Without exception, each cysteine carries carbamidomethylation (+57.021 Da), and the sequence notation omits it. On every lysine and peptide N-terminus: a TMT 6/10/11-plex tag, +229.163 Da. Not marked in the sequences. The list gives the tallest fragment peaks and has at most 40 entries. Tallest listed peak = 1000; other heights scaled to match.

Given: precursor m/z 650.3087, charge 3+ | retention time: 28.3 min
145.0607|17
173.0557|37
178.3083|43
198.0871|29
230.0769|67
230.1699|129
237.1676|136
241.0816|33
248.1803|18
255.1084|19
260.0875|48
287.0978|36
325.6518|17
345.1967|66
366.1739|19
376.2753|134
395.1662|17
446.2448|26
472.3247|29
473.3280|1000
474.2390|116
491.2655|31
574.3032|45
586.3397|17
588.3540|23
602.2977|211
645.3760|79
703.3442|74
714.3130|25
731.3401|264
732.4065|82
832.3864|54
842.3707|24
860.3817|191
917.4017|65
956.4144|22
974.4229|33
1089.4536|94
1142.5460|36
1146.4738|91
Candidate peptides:
  DEQEEGGDGASGDPK [99%]
Chemical formula: C73[13C]8H127N19[15N]2O34; Calculated mass: 1947.9063 Da; Error: -1.1 ppm; Bond coverage: 14 of 14; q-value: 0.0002; From protein: 28 kDa heat- and acid-stable phosphoprotein (Pdap1, Q3UHX2); Position in protein: 38-52; Protein's organism: Mus musculus; Measured neutral mass: 1947.904 Da
Fragment ions: 376.28 (y1 +K), 473.33 (y2 +P), 237.17 (y2 2+), 588.35 (y3 +D), 645.38 (y4 +G), 732.41 (y5 +S), 345.20 (b1 +D), 474.24 (b2 +E), 602.30 (b3 +Q), 731.34 (b4 +E), 860.38 (b5 +E), 917.40 (b6 +G), 974.42 (b7 +G), 1089.45 (b8 +D), 1146.47 (b9 +G), 714.31 (b4-NH3), 842.37 (b5-H2O), 956.41 (b7-H2O), 446.24 (a2), 574.30 (a3), 703.34 (a4), 832.39 (a5), 145.06 (internal SG), 173.06 (internal GD), 230.08 (internal GGD), 260.09 (internal SGD), 287.10 (internal GGDG), 230.17 (intact tag)

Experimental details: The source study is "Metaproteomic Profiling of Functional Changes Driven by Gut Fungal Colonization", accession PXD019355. Sample source (organism): Mus musculus. Recorded for this sample: material: jejunal tissue. Protein digestion was performed with trypsin. For these measurements the instrument was Orbitrap Fusion Lumos and fragmentation was done by HCD.